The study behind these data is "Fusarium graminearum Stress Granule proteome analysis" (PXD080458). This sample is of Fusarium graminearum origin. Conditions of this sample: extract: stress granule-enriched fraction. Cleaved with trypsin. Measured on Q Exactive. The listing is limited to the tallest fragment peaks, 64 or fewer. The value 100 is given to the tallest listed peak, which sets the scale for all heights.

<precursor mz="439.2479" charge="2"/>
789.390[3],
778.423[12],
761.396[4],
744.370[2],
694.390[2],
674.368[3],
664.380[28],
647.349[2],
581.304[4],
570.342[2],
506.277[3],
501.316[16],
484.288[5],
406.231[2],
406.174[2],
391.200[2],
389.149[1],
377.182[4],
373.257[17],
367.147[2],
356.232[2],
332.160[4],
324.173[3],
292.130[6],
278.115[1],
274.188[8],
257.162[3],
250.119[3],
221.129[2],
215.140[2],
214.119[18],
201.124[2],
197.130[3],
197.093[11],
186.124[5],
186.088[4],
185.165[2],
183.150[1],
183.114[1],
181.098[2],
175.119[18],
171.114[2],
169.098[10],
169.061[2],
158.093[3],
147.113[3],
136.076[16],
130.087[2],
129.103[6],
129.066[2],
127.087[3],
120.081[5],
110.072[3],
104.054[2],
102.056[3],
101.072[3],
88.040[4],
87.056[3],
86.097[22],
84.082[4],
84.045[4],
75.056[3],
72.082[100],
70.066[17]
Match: VNYQVVR
Estimated confidence: 0.99
Molecular formula: C39H64N12O11
Precursor mass error: -0.6 ppm
Intensity explained: 68%
Cleavages seen: 6 of 6
Precursor neutral mass: 876.481 Da
Order taken from the database: none
Peak labels:
72.082,immonium V
84.045,immonium Q-NH3
87.056,immonium N
101.072,immonium Q
136.076,immonium Y
158.093,y1-NH3
175.119,y1
186.124,a2
197.093,b2-NH3
214.119,b2
250.119,internal NY-CO
257.162,y2-NH3
274.188,y2
278.115,internal NY
292.130,internal YQ
356.232,y3-NH3
373.257,y3
377.182,b3
391.200,internal YQV
406.174,internal NYQ
484.288,y4-NH3
501.316,y4
647.349,y5-NH3
664.380,y5
761.396,y6-NH3
778.423,y6